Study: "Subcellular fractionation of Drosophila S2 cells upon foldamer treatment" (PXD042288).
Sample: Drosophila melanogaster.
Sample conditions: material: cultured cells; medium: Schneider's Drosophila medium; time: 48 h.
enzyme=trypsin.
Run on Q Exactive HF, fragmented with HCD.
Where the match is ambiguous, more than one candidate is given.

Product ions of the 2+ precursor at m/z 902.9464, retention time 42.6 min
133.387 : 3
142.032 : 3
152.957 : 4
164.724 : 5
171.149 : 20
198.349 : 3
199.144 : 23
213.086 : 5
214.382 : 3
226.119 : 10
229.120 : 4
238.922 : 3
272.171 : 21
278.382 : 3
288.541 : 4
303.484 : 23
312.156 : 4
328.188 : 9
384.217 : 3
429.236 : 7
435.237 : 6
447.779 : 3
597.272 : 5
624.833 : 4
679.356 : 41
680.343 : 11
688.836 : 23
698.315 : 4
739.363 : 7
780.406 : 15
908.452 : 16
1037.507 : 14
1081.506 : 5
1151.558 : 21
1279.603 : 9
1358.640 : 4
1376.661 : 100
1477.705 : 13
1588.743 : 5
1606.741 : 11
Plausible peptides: {"VVETPQNEQTPFYPR": "high"}
Formula: C81H121N21O26
Mass error: -0.5 ppm
Bond coverage: 11 of 14
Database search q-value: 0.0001
From protein: GDP-mannose 4,6 dehydratase (Gmd, Q9VMW9)
Observed mass: 1803.878 Da
Peak annotations: 171.149 [a_2], 199.144 [b_2], 226.119 [internal PQ], 229.120 [internal VE], 272.171 [y_2], 328.188 [b_3], 429.236 [b_4], 435.237 [y_3], 679.356 [y_5], 688.836 [y_11^2], 698.315 [internal PQNEQT], 739.363 [y_12^2], 780.406 [y_6], 908.452 [y_7], 1037.507 [y_8], 1151.558 [y_9], 1279.603 [y_10], 1358.640 [y_11-H2O], 1376.661 [y_11], 1477.705 [y_12], 1588.743 [y_13-H2O], 1606.741 [y_13]